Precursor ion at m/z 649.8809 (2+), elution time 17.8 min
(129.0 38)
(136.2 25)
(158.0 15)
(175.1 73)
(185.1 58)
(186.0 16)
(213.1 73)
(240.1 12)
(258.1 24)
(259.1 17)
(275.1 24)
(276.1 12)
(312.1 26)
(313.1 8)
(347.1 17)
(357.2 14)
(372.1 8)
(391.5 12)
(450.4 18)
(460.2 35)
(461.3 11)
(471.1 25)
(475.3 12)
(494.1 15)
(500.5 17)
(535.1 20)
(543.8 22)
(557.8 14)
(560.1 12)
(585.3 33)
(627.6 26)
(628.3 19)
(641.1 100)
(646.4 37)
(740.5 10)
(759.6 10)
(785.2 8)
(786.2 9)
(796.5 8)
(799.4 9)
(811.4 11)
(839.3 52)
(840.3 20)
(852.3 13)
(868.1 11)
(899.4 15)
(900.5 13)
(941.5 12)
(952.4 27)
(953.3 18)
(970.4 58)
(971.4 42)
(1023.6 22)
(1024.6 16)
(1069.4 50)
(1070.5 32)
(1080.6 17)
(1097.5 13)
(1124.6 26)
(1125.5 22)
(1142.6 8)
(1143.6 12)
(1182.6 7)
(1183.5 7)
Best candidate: VLVANRGEIATR - 99%
Modified residues: none
Precursor error: +0.5 ppm
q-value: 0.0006
Measured neutral mass: 1297.747 Da
Stretches of unproven order: V1-L2, A4-R6, G7-E8
Peak annotations:
158.0  y1-NH3
175.1  y1
185.1  a2
213.1  b2
258.1  y2-H2O
312.1  b3
347.1  y3
460.2  y4
461.3  y4 M+1
494.1  y9++
543.8  y10++
628.3  y6-H2O
641.1  p-H2O++
646.4  y6
785.2  y7-NH3
839.3  b8
840.3  b8 M+1
899.4  y8-NH3
952.4  b9
953.3  b9 M+1
1023.6  b10
1024.6  b10 M+1
1124.6  b11
1125.5  b11 M+1
1182.6  y11-NH3

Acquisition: Species sampled: Xenopus laevis. Sample details: material: egg extract; extract: biotinylated H3.3 N-terminal tail peptide pull-down, streptavidin beads. For digestion, trypsin was used. Mass spectrometer: Orbitrap Fusion. Fragmentation method: HCD. Fragment masses are of low resolution, good to about 0.5 m/z.